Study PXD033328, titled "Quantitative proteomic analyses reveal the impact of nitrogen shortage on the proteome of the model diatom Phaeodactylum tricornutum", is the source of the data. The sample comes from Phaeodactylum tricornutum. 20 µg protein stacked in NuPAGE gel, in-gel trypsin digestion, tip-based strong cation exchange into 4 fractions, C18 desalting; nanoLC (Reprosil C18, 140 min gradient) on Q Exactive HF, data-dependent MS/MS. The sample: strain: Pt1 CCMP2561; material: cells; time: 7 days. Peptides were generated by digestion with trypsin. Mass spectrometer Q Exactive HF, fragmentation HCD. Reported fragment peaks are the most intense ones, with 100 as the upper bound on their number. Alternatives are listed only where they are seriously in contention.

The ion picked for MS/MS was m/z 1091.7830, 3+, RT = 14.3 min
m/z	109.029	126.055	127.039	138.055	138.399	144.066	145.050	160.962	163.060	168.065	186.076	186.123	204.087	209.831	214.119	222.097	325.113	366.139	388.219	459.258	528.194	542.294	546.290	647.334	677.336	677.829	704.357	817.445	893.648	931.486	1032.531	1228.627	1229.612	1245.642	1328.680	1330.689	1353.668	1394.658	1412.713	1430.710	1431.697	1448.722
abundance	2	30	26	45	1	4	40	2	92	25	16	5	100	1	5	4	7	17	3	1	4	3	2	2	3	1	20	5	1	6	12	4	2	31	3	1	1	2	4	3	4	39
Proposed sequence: N(+2026.69)VTNIGTSASGPK at M+1
Estimated confidence: 90%
Theoretical neutral mass: 3271.3231 Da | Protein match: SAP domain-containing protein (PHATRDRAFT_43037, B7FQE7) | Location: 451-463 | Order taken from the database: N1-V2, S10-K13
What each peak is: HexNAc oxonium = 204.087 | HexNAc fragment oxonium = 138.055 | Y1 = 1448.722 | Y0 = 1245.642 | HexNAc-2H2O oxonium = 168.065 | y8 = 704.357 | HexHexNAc oxonium = 366.139 | HexNAc-H2O oxonium = 186.076 | y11 = 1032.531 | y10 = 931.486 | b2 = 214.119 | a2 = 186.123 | y9 = 817.445 | HexNAc fragment oxonium = 144.066 | Hex2HexNAc oxonium = 528.194 | y4 = 388.219 | b5 = 542.294 | y6 = 546.290 | y7 = 647.334 | y5 = 459.258